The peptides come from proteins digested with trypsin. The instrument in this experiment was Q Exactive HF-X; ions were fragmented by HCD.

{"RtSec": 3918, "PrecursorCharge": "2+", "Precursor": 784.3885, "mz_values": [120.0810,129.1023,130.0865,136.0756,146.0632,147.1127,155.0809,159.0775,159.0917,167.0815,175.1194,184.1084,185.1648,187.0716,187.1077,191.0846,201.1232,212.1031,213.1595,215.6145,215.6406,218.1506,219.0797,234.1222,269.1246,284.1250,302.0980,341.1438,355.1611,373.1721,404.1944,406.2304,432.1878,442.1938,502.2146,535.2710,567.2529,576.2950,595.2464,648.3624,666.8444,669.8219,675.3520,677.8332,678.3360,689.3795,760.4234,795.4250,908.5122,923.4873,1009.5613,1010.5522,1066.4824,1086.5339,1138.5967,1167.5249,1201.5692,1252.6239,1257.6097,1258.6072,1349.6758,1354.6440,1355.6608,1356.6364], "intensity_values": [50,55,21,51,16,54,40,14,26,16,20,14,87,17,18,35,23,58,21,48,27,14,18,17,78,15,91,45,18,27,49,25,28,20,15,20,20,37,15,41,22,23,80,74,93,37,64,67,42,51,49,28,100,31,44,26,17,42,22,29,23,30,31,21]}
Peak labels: y1 at 147.1127 | y2 at 218.1506 | y4 at 406.2304 | y5 at 535.2710 | y6 at 648.3624 | y7 at 795.4250 | y8 at 908.5122 | y9 at 1009.5613 | y10 at 1138.5967 | y11 at 1252.6239 | y12 at 1349.6758 | y12^2 at 675.3520 | b2 at 219.0797 | y1-H2O at 129.1023 | y1-NH3 at 130.0865 | y2-NH3 at 201.1232 | y12-NH3^2 at 666.8444 | a2 at 191.0846 | internal PNE at 341.1438 | internal PNET at 442.1938 | imm F at 120.0810
Peptide candidates:
#1 MSPNETLFLESTAK, 99%
Modified residues: none
Formula: C68H110N16O24S
Calculated mass: 1566.7600 Da
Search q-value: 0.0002
Precursor neutral mass: 1566.762 Da
Order not shown by the fragments: M1-S2, S11-T12